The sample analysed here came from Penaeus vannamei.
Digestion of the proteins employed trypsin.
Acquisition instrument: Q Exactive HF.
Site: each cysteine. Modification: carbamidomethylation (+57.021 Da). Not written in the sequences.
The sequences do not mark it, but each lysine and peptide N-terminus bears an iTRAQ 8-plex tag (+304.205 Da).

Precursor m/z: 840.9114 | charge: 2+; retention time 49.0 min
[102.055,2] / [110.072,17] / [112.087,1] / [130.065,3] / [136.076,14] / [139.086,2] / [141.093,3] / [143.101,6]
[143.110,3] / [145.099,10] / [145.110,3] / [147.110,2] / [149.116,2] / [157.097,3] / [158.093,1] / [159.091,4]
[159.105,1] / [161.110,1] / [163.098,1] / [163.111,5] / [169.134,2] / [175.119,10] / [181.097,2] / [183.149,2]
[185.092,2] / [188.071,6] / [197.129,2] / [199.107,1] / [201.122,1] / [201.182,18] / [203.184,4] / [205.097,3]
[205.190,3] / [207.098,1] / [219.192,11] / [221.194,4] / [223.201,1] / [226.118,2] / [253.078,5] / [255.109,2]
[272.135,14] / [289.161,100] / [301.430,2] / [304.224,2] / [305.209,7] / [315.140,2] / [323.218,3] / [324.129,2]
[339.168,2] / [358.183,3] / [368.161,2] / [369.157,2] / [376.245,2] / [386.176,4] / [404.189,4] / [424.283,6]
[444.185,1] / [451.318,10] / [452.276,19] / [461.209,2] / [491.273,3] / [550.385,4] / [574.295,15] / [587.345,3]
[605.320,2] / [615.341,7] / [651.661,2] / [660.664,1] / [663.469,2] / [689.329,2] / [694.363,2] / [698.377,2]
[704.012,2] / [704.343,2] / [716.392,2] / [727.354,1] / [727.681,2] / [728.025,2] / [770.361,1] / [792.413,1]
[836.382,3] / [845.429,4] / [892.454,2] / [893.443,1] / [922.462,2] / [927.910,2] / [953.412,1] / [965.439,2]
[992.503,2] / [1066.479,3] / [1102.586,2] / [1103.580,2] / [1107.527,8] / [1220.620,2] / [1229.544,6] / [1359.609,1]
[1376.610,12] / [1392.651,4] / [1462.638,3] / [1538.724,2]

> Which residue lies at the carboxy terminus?
Arginine (R)

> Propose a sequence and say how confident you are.
FYTEFDLGN(+0.98)NR (prob. 99%)

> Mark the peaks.
- immonium E, 102.055
- immonium R-NH3, 112.087
- immonium Y, 136.076
- y1-NH3, 158.093
- y1, 175.119
- y2-NH3, 272.135
- y2, 289.161
- y3-H2O, 386.176
- y3, 404.189
- a1, 424.283
- y4-NH3, 444.185
- b1, 452.276
- y4, 461.209
- y5, 574.295
- a2, 587.345
- b2, 615.341
- y6, 689.329
- b3-H2O, 698.377
- b3, 716.392
- y7, 836.382
- b4, 845.429
- y8, 965.439
- b5, 992.503
- y9, 1066.479
- b6, 1107.527
- b7, 1220.620
- y10, 1229.544
- b9, 1392.651

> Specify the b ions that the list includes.
b1, b2, b3, b4, b5, b6, b7 and b9.

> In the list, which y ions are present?
y1, y2, y3, y4, y5, y6, y7, y8, y9 and y10.